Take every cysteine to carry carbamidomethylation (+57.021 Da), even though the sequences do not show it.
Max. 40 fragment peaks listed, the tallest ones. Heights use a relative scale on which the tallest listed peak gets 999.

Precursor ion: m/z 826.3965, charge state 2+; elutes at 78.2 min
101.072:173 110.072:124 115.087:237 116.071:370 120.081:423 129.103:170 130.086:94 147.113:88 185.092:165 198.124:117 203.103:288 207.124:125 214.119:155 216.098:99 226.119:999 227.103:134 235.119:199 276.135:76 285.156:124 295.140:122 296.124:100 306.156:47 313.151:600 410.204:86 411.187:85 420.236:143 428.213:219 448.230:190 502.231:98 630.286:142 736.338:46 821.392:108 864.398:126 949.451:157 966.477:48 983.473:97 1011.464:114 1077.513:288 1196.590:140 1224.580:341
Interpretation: VNPHPEFQQFPQSP
Match confidence: 99%
Elemental formula: C76H106N20O22 | Matched intensity: 82% | Bonds covered: 8 of 13 | Protein's organism: Mus musculus | Order taken from the database: V1-N2, P3-H4, P5-F7, P11-Q12
Explained peaks: 101.072 = immonium Q; 110.072 = immonium H; 116.071 = y1; 120.081 = immonium F; 185.092 = y2-H2O; 198.124 = internal-PQ-CO; 203.103 = y2; 207.124 = internal-PH-CO; 214.119 = b2; 216.098 = internal-QS; 226.119 = internal-PQ; 227.103 = internal-PE; 235.119 = internal-PH; 276.135 = internal-FQ; 313.151 = y3-H2O; 410.204 = y4-H2O; 411.187 = y4-NH3; 420.236 = a4; 428.213 = y4; 448.230 = b4; 502.231 = internal-PEFQ; 630.286 = internal-PEFQQ; 736.338 = internal-PHPEFQ; 821.392 = b7; 949.451 = b8; 1077.513 = b9; 1196.590 = a10; 1224.580 = b10

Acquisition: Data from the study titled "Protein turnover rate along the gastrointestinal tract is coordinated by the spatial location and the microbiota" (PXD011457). This sample is of Mus musculus origin. Experimental condition: fraction: SAX fraction pH 11. Digestion enzyme: trypsin. These are HCD spectra.